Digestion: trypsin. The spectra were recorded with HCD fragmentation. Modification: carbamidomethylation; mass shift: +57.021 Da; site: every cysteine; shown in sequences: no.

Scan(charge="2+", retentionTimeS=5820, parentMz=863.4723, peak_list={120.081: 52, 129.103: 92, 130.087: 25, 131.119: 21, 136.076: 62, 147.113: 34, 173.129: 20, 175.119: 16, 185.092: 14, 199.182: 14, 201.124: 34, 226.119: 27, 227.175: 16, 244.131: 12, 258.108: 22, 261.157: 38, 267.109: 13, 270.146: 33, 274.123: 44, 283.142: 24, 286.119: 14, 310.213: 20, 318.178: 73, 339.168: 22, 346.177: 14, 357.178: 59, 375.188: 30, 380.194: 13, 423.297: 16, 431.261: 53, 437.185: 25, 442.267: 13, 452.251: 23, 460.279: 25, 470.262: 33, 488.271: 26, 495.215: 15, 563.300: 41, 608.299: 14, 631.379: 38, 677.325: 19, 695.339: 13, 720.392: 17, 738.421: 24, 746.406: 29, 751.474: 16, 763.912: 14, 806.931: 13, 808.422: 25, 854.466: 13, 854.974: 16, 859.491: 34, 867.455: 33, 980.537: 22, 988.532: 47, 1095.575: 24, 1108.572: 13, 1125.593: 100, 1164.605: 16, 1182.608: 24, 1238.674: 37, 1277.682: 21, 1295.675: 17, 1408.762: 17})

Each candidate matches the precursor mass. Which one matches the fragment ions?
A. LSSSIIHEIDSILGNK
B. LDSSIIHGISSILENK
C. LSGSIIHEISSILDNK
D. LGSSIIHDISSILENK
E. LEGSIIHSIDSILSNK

Final answer: A, LSSSIIHEIDSILGNK.

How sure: very strong
Labelled peaks: y1-H2O (129.103), y1-NH3 (130.087), y1 (147.113), a2 (173.129), int(II-CO) (199.182), b2 (201.124), int(II) (227.175), y2-NH3 (244.131), y2 (261.157), int(HE) (267.109), b3-H2O (270.146), y3 (318.178), b4-H2O (357.178), b4 (375.188), int(IHE) (380.194), y4 (431.261), a5 (460.279), b5-H2O (470.262), b5 (488.271), y10²⁺ (563.300), y6 (631.379), b7 (738.421), y7 (746.406), y15²⁺ (806.931), prec-H2O²⁺ (854.466), prec-H2O²⁺+i (854.974), y8 (859.491), b8 (867.455), b9 (980.537), y9 (988.532), b10 (1095.575), y10-NH3 (1108.572), y10 (1125.593), b11-H2O (1164.605), b11 (1182.608), y11 (1238.674), b12-H2O (1277.682), b12 (1295.675), b13 (1408.762)